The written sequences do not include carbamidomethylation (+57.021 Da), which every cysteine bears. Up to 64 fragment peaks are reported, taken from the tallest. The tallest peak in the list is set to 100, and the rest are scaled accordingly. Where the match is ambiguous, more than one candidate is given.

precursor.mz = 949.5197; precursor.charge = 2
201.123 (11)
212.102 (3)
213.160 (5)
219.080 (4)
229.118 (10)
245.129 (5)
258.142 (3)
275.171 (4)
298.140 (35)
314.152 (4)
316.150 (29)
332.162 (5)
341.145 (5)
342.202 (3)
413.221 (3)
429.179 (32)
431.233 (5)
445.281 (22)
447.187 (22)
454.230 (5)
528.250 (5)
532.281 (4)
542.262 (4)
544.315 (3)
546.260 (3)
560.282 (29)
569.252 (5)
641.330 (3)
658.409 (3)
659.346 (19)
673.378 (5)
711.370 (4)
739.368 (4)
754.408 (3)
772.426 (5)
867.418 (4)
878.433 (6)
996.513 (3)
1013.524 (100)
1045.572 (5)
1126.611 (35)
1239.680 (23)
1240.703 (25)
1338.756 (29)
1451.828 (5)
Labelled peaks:
275.171,y2 +QK
445.281,y4 +GL
673.378,y6 +ID
1013.524,y9 +PNE
1126.611,y10 +L
1239.680,y11 +L
1451.828,y13 +IV
229.118,b2 +DL
316.150,b3 +S
447.187,b4 +M
560.282,b5 +I
659.346,b6 +V
772.426,b7 +L
1338.756,b12
258.142,y2-NH3
996.513,y9-NH3
298.140,b3-H2O
429.179,b4-H2O
542.262,b5-H2O
641.330,b6-H2O
754.408,b7-H2O
201.123,a2
532.281,a5
212.102,internal-PN
213.160,internal-IV
219.080,internal-SM
245.129,internal-MI
314.152,internal-LSM-H2O
332.162,internal-LSM
341.145,internal-PNE
431.233,internal-SMIV
454.230,internal-LPNE
569.252,internal-PNEID
Shortlist: {"DLSMIVLLPNEIDGLQK": "high, 99%"}
Molecular formula: C84H144N20O27S | Calculated monoisotopic mass: 1897.0231 Da | Precursor error: +0.9 ppm | Cleavages seen: 11 of 16 | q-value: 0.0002 | Observed mass: 1897.025 Da

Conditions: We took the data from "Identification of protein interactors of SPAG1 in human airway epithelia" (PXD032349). This one is from Homo sapiens. The study seeks the protein interaction partners of the dynein axonemal assembly factor SPAG1 in human airway epithelia, to understand its role in assembling ciliary dynein arms and in primary ciliary dyskinesia. SPAG1 was immunoprecipitated and the co-purified proteins were identified by LC-MS/MS in three separate acquisition batches. The digest was prepared with trypsin. Instrument = Q Exactive HF; fragmentation = HCD.